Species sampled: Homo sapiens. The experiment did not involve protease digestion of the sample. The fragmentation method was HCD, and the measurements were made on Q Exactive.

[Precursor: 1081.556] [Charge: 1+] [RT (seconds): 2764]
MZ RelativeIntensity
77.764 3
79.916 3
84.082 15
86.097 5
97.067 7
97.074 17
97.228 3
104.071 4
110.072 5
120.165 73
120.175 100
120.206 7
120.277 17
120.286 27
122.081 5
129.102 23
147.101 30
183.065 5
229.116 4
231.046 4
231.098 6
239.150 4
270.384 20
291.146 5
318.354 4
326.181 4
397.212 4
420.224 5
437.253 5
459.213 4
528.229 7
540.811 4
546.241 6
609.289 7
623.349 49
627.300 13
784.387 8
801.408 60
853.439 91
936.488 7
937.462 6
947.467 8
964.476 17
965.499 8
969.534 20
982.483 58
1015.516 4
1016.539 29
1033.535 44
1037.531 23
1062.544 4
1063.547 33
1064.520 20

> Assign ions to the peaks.
mz,ion
437.253,y3
623.349,y5
853.439,y7
982.483,y8
229.116,b2
459.213,b4
546.241,b5
801.408,b7
964.476,b8
528.229,b5-H2O
627.300,b6-H2O
784.387,b7-NH3
1063.547,parent-H2O
1064.520,parent-NH3

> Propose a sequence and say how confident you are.
VETESVRYV, high

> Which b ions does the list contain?
b2, b4, b5, b7 and b8.

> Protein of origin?
Coatomer subunit delta (ARCN1, P48444), residues 49 to 57.

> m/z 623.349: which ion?
The identity of the m/z 623.349 peak is y5: the last 5 residues (SVRYV), charge 1+.

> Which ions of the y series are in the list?
y3, y5, y7 and y8.